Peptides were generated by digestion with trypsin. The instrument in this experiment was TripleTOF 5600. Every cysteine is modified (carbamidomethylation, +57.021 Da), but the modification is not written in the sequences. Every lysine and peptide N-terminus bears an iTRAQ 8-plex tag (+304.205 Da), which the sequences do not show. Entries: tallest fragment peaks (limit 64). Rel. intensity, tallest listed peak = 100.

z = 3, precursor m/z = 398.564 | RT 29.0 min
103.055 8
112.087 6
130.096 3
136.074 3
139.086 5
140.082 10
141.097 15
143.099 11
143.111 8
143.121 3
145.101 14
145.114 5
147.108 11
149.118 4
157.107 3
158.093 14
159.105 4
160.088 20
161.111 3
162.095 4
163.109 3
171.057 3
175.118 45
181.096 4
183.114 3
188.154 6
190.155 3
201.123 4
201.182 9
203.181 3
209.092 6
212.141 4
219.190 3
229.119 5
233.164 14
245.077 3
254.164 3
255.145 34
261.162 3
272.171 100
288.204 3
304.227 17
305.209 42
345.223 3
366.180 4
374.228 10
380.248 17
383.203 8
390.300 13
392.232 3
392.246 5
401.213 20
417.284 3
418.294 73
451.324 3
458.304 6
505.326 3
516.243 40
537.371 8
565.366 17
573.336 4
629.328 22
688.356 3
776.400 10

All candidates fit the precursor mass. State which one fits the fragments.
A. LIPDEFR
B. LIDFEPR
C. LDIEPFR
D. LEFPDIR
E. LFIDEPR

E

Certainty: 0.99
Annotation: 175.118 (y1), 272.171 (y2), 401.213 (y3), 516.243 (y4), 629.328 (y5), 776.400 (y6), 418.294 (b1), 565.366 (b2), 157.107 (y1-H2O), 158.093 (y1-NH3), 255.145 (y2-NH3), 383.203 (y3-H2O), 390.300 (a1), 537.371 (a2), 201.123 (int. ID-CO), 229.119 (int. ID), 245.077 (int. DE), 112.087 (imm R-NH3)